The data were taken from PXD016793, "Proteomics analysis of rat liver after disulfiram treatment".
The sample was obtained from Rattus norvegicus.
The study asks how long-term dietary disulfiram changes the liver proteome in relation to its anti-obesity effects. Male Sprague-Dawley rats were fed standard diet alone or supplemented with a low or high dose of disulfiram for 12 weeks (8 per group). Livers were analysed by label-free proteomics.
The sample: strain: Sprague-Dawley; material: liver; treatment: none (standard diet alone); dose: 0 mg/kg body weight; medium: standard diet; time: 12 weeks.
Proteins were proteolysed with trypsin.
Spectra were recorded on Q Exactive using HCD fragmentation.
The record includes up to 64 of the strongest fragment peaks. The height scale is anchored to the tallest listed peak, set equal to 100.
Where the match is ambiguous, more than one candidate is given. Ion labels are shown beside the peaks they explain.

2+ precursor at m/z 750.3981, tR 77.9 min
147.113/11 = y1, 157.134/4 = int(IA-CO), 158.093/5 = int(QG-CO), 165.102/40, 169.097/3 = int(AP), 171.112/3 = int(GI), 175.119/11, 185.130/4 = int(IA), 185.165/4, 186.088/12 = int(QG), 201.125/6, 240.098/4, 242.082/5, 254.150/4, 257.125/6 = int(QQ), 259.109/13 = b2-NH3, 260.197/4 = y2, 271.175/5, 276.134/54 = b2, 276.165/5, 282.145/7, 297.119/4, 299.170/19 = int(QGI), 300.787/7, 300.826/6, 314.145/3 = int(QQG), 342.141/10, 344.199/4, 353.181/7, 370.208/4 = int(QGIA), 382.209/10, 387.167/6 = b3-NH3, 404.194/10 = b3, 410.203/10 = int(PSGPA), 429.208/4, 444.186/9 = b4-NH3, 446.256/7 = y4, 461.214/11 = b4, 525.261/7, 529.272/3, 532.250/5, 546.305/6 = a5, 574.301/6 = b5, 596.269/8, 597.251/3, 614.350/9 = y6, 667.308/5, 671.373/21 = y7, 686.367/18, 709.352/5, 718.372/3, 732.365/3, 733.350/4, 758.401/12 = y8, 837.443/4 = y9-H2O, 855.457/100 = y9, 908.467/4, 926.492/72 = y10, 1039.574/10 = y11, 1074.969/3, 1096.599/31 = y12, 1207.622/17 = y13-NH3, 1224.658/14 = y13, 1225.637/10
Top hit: FQQGIAPSGPAGELK
Chance of being right: 99%
Monoisotopic mass: 1498.7780 Da; Bond coverage: 11 of 14; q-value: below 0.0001; Neutral mass: 1498.782 Da; Order taken from the database: F1-Q2, P10-A11, G12-E13